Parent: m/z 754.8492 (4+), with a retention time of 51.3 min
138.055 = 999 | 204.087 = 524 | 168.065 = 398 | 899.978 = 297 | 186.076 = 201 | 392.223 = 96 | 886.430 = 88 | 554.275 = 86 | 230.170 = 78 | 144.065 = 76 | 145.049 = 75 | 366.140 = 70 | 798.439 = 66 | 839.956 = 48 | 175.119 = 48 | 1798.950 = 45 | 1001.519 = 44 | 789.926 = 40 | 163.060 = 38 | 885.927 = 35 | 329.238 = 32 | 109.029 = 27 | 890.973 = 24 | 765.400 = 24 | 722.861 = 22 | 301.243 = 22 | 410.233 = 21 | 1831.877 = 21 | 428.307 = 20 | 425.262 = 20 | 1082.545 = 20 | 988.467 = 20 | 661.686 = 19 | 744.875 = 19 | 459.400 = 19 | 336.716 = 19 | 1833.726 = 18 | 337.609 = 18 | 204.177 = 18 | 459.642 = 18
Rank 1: [TMT6plex]-VVN[Glycan:HexNAc3Hex5]STTGPGEHLR selected as M+1 (0.90)
Formula: C119[13C]4H204N23[15N]O62 | Backbone bonds with an ion: 5 of 12 | Source protein: Thrombospondin-1 (Thbs1, P35441) | Organism: Mus musculus | Measured neutral mass: 3015.368 Da (M+1 peak)
Labelled peaks: 175.119 -> y1, 425.262 -> y3, 765.400 -> y7, 329.238 -> b1, 428.307 -> b2, 301.243 -> a1, 138.055 -> HexNAc fragment, 144.065 -> HexNAc fragment, 168.065 -> HexNAc-2H2O, 186.076 -> HexNAc-H2O, 204.087 -> HexNAc, 366.140 -> HexHexNAc, 798.439 -> Y0^2, 899.978 -> Y1^2, 1001.519 -> Y2^2, 1082.545 -> Y3^2, 1798.950 -> Y1, 230.170 -> intact tag

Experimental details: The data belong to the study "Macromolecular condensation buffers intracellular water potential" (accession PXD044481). The sample under study is from Mus musculus. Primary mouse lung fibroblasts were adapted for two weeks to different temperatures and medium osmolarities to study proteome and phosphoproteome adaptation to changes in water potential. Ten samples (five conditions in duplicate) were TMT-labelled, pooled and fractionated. Sample conditions: material: primary lung fibroblasts; tmt channels: control, hypoosmotic, hyperosmotic, low temperature, high temperature (duplicates) mixed in one run. Enzyme: trypsin. The instrument in this experiment was Q Exactive; ions were fragmented by HCD.